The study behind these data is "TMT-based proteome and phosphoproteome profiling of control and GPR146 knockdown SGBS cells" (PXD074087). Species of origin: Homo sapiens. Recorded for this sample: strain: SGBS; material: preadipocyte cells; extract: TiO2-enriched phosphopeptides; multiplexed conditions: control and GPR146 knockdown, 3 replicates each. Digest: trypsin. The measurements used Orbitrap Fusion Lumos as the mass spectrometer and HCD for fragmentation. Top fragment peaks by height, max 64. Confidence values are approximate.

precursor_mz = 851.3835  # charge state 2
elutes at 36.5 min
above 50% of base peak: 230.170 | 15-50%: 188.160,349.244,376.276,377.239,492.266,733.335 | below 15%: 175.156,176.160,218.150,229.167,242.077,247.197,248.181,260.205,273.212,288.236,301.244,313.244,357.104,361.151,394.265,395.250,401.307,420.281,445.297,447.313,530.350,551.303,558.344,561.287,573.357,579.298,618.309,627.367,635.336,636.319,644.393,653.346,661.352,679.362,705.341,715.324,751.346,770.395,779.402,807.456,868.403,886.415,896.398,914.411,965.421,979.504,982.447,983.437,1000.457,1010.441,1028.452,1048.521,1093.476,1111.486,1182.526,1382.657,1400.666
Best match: (tmt)-FDS(ph)GDYNM(ox)AK(tmt) (prob. 75%) / (tmt)-FDSGDY(ph)NM(ox)AK(tmt) (prob. 25%)
Observed mass: 1700.752 Da
Explained peaks for the first candidate: 230.17 tag ion, 492.27 b2, 733.34 b5-H3PO4, 349.24 a1, 376.28 y1, 377.24 b1, 447.31 y2, 561.29 b3-H3PO4, 530.35 y3-CH4SO, 807.46 y5-CH4SO, 1010.44 b7-H3PO4, 644.39 y4-CH4SO, 896.40 b6-H3PO4, 618.31 b4-H3PO4, 979.50 y7-CH4SO